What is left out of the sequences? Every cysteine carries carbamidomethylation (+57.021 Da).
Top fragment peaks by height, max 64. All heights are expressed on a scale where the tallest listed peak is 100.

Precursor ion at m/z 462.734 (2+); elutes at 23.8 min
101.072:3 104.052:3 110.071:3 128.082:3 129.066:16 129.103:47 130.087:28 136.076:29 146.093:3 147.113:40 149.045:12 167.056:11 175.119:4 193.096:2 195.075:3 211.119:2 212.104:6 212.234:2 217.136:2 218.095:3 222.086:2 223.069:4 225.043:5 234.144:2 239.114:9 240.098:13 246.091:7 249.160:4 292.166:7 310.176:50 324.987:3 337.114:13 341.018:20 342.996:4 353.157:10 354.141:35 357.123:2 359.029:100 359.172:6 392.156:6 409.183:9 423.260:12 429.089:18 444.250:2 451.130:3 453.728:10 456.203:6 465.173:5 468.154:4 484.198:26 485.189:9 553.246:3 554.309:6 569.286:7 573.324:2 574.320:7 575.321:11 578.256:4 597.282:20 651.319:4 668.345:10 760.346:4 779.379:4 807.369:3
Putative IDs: {"QQNMIYK": "99%"}
PTMs: none
Chemical formula: C40H65N11O12S
Share of listed intensity explained: 52%
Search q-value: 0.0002
Protein match: RNA-binding protein Hfq (hfq, Q187T2)
Residues whose order the peaks leave open: N3-M4
Fragment assignments: 147.113: y1, 310.176: y2, 423.260: y3, 668.345: y5, 129.103: y1-H2O, 130.087: y1-NH3, 292.166: y2-H2O, 651.319: y5-NH3, 779.379: y6-NH3, 239.114: b2-H2O, 240.098: b2-NH3, 353.157: b3-H2O, 354.141: b3-NH3, 484.198: b4-H2O, 597.282: b5-H2O, 760.346: b6-H2O, 101.072: a1, 453.728: p-H2O++, 218.095: int(NM-CO), 246.091: int(NM), 104.052: imm(M), 136.076: imm(Y)

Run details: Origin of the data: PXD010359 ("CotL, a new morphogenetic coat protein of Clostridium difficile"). Sample organism: Clostridioides difficile 630. Experimental condition: strain: 630; material: spores; extract: total spore proteins, urea 8 M. The proteins underwent trypsin digestion. Instrument = Q Exactive HF; fragmentation = HCD.